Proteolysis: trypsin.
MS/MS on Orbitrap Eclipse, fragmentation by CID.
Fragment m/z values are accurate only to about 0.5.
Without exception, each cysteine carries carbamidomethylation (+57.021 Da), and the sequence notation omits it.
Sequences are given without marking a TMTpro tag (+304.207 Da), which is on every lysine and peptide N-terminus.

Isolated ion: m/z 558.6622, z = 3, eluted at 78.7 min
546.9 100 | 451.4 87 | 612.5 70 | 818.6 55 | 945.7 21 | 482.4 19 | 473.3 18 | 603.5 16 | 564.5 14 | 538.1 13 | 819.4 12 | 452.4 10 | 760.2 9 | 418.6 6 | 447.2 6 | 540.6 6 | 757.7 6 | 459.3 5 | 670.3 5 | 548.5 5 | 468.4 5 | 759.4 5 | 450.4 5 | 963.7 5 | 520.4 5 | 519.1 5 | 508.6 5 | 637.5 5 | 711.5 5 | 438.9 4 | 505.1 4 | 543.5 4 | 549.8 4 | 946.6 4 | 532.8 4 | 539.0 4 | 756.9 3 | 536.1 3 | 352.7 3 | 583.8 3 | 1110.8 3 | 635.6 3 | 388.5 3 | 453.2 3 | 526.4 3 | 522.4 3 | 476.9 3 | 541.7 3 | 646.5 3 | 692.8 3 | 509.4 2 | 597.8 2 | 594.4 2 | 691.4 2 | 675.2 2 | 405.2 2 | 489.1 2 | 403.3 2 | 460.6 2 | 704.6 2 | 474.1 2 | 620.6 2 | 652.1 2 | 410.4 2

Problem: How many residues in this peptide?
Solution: Residues: 10.

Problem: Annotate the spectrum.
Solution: 546.9 [b8-18^2]; 451.4 [y1]; 612.5 [b9^2]; 945.7 [b7-18]; 482.4 [b7^2]; 473.3 [b7-18^2]; 603.5 [b9-18^2]; 564.5 [y2]; 452.4 [y1 13C]; 963.7 [b7]; 711.5 [y3]; 946.6 [b7-18 13C]; 1110.8 [b8]; 704.6 [b4]

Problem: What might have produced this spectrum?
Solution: LSQADGSFLK [0.99]

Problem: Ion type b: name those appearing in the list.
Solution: b4, b7, b8 and b9.